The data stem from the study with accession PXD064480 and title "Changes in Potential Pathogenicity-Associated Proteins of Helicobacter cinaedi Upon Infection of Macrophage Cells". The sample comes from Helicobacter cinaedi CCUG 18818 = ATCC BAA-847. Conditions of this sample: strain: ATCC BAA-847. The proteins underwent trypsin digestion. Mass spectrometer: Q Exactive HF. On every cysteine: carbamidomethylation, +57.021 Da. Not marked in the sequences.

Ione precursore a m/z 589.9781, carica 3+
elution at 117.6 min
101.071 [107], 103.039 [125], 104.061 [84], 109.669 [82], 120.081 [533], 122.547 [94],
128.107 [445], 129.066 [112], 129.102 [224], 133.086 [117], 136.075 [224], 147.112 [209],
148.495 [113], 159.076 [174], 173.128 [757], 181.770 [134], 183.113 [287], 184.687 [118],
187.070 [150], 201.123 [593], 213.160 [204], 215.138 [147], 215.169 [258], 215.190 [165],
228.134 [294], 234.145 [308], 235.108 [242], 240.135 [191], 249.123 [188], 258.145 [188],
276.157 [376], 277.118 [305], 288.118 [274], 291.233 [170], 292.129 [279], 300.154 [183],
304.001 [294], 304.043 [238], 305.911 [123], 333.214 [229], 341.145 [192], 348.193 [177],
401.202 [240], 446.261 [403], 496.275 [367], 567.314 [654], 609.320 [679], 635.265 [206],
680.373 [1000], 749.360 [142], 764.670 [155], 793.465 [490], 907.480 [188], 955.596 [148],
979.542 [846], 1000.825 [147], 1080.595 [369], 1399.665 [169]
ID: FEEQTILNIAYGLEK
Confidence: 99%
Mods: none
Elemental formula: C81H126N18O26
Precursor error: +1.9 ppm
Bonds covered: 8 of 14
From protein: Glutamyl-tRNA(Gln) amidotransferase subunit A (gatA, A0AAI8MKQ4)
Position in protein: 430-444
Observed mass: 1766.912 Da
Ions assigned: 680.373: y6 | 609.320: y5 | 120.081: immonium F | 446.261: y4 | 276.157: y2 | 277.118: b2 | 292.129: internal AYG | 129.102: y1-18 | 136.075: immonium Y | 147.112: y1 | 635.265: b5 | 249.123: a2 | 907.480: y8 | 258.145: y2-18 | 300.154: internal GLE | 348.193: internal IAY | 101.071: immonium Q